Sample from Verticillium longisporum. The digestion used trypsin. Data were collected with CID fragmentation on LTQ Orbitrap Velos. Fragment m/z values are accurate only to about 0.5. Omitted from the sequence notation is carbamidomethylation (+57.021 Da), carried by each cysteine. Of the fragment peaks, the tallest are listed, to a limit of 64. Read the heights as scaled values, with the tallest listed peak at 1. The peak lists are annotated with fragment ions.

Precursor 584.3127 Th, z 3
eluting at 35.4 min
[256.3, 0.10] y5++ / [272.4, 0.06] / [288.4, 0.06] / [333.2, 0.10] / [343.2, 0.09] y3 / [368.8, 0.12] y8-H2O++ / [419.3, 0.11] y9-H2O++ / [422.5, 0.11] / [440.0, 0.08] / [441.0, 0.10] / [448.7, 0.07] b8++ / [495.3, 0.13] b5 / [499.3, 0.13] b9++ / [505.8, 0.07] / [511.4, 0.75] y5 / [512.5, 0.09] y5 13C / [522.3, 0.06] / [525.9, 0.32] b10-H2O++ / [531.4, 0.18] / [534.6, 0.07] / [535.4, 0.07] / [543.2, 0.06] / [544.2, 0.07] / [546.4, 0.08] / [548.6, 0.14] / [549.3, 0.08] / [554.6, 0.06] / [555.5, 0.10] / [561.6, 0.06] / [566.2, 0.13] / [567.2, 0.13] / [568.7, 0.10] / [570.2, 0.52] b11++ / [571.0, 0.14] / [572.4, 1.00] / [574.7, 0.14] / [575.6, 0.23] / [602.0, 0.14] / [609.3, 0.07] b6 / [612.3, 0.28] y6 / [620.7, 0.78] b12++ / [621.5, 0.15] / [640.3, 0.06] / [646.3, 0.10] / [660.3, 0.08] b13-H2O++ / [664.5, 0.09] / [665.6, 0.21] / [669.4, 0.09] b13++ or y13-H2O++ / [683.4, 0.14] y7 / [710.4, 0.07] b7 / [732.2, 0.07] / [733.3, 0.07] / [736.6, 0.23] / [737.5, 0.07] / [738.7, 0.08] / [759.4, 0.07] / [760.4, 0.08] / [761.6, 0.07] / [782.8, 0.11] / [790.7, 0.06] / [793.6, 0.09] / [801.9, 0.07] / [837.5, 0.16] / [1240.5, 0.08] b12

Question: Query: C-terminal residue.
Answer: That is arginine (R).

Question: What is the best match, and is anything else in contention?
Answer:
#1 PAVQVNTWTAATPAAPR	0.99

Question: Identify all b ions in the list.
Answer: b5, b6, b7, b8, b9, b11 and b12.

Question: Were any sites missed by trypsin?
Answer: No site was missed.

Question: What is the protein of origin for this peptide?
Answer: rhamnogalacturonan endolyase (BN1723_003773, A0A0G4M9T4), residues 484 to 500; number of other genes with the same peptide: 1.